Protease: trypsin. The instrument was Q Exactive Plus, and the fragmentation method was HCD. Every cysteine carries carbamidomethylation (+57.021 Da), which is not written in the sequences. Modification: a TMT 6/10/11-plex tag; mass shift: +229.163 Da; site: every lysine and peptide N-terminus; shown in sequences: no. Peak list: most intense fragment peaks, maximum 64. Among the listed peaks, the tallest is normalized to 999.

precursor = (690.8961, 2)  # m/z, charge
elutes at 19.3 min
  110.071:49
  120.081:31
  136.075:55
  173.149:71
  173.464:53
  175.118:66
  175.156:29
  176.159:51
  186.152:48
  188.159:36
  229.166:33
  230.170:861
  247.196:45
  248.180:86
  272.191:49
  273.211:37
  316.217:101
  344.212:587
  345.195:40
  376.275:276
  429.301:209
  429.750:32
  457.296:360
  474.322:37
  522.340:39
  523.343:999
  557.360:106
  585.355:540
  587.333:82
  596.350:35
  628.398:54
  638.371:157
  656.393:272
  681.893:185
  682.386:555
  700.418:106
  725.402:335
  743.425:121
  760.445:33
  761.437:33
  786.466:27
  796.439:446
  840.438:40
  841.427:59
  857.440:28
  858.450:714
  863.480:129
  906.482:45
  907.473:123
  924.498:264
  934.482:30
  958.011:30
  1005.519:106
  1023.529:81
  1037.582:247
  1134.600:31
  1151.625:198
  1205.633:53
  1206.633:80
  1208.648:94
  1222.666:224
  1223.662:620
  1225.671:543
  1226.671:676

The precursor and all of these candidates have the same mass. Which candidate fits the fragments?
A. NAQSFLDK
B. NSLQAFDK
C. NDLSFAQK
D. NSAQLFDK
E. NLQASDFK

Option: E; peptide: NLQASDFK.

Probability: 99%
Identified fragments: y1+ +K 376.28 | y2+ +F 523.34 | y3+ +D 638.37 | y4+ +S 725.40 | y5+ +A 796.44 | y6+ +Q 924.50 | y7+ +L 1037.58 | b1+ +N 344.21 | b2+ +L 457.30 | b3+ +Q 585.36 | b4+ +A 656.39 | b5+ +S 743.43 | b6+ +D 858.45 | b7+ +F 1005.52 | y6-H2O+ 906.48 | y6-NH3+ 907.47 | b6-H2O+ 840.44 | b6-NH3+ 841.43 | a1+ 316.22 | a2+ 429.30 | a3+ 557.36 | a4+ 628.40 | prec-H2O++ 681.89 | prec-NH3++ 682.39 | F immonium 120.08 | intact tag 230.17